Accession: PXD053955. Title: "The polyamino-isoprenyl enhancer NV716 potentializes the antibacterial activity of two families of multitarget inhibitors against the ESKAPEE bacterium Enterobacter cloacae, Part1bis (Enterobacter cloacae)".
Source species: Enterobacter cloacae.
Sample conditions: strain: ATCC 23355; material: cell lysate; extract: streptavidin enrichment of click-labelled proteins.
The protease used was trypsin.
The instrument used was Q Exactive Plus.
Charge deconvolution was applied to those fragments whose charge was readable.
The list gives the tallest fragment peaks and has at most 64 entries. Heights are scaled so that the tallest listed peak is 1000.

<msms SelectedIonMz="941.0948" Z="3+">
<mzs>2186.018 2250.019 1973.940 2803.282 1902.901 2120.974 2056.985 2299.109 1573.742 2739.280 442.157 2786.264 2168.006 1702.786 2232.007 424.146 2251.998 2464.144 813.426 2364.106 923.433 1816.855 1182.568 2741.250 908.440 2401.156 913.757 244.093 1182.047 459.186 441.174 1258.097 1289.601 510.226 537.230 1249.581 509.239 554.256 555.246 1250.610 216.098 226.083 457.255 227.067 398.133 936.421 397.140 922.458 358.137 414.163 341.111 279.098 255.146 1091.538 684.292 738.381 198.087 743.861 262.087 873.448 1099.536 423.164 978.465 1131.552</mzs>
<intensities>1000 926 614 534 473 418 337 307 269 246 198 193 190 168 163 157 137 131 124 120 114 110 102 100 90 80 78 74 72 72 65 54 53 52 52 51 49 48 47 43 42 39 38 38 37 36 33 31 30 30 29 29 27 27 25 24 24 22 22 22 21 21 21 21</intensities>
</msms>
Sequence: QDNTIEM[Oxidation]ASLESC[Carbamidomethyl]IREDLNENAPR (prob. 0.99)
Modifications: oxidation on M7 and carbamidomethylation on C13
Theoretical neutral mass: 2820.2654 Da
Mass error: -1.0 ppm
Bond coverage: 13 of 23
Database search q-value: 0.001
Measured neutral mass: 2820.263 Da
Stretches of unproven order: Q1-D2, C13-D17, L18-E20, N21-R24
What each peak is: 216.098 is a2, 226.083 is b2-H2O, 227.067 is b2-NH3, 244.093 is b2, 255.146 is y2-NH3, 341.111 is b3-NH3, 358.137 is b3, 441.174 is b4-H2O, 442.157 is b4-NH3, 457.255 is y4, 459.186 is b4, 554.256 is b5-H2O, 555.246 is b5-NH3, 684.292 is b6-NH3, 743.861 is y12++, 813.426 is y7, 908.440 is y15++, 978.465 is y17-H2O++, 1182.047 is y20++, 1289.601 is y22++, 1573.742 is y13, 1702.786 is y14, 1902.901 is y16, 1973.940 is y17, 2056.985 is y18-CH4SO, 2120.974 is y18, 2186.018 is y19-CH4SO, 2232.007 is y19-H2O, 2250.019 is y19, 2299.109 is y20-CH4SO, 2464.144 is y21